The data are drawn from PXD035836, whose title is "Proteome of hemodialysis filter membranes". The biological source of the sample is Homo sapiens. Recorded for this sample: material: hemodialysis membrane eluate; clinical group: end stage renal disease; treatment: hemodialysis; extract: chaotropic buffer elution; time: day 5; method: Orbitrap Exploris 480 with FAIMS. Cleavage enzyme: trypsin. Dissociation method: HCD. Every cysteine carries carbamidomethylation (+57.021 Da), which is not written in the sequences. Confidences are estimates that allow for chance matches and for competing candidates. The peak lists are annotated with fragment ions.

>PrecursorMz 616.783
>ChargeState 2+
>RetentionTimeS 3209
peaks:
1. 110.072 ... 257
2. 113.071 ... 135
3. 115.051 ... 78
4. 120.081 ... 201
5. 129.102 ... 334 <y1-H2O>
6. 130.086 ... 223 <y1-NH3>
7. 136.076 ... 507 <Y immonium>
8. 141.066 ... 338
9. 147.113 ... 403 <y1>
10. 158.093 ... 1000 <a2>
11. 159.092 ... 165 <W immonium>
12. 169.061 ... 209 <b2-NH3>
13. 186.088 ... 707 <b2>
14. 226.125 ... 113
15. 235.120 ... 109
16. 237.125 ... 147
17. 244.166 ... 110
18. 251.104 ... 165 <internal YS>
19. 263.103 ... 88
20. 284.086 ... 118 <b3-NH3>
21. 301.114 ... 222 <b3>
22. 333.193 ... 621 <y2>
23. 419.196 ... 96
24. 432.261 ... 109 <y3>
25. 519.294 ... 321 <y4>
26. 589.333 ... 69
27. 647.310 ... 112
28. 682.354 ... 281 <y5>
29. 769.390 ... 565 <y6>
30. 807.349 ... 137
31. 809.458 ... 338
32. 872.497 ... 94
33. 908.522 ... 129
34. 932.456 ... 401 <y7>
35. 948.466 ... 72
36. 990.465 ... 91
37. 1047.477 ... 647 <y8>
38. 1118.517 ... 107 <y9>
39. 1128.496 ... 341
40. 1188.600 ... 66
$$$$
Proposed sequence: NADYSYSVWK, 0.99
Mods: none; Molecular formula: C57H77N13O18; Matched intensity: 69%; Bond coverage: 9 of 9; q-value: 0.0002; Measured neutral mass: 1231.551 Da; Residues the ladder does not order: none